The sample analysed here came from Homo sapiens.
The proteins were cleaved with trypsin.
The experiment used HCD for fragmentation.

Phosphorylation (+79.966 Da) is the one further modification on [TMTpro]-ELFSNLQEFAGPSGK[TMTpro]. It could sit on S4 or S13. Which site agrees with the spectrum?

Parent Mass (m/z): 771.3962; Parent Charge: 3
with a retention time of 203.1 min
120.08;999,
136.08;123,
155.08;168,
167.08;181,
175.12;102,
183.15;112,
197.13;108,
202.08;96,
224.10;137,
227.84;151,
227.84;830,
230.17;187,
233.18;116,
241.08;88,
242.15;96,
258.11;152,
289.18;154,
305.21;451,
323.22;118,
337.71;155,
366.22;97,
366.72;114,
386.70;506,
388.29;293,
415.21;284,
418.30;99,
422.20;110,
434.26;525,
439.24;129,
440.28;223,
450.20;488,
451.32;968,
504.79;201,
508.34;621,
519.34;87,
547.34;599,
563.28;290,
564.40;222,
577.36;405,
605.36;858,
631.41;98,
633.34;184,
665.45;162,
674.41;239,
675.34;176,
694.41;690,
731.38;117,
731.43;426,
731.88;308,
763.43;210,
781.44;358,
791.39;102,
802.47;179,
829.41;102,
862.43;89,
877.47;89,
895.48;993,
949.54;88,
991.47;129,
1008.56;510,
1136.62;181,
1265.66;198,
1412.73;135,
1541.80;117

S13, not S4, is consistent with y4(2+) at 386.70, b5 at 895.48 and b6 at 1008.56. The position is S13, as in [TMTpro]-ELFSNLQEFAGPS[Phospho]GK[TMTpro].

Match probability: 99%
Peak annotations:
y1 451.32
y2 508.34
y3 675.34
y4(2+) 386.70
y5 829.41
y5(2+) 415.21
b1 434.26
b2 547.34
b3 694.41
b4 781.44
b5 895.48
b6 1008.56
b7 1136.62
b8 1265.66
b9 1412.73
y3-98 577.36
y3-98(2+) 289.18
y4-98 674.41
y4-98(2+) 337.71
y5-98 731.43
y5-98(2+) 366.22
y6-98 802.47
y7-98 949.54
b4-18 763.43
b5-18 877.47
a2 519.34
int GP 155.08
int SN 202.08
int LQ 242.15
int QE 258.11
imm. F 120.08
tag ion 305.21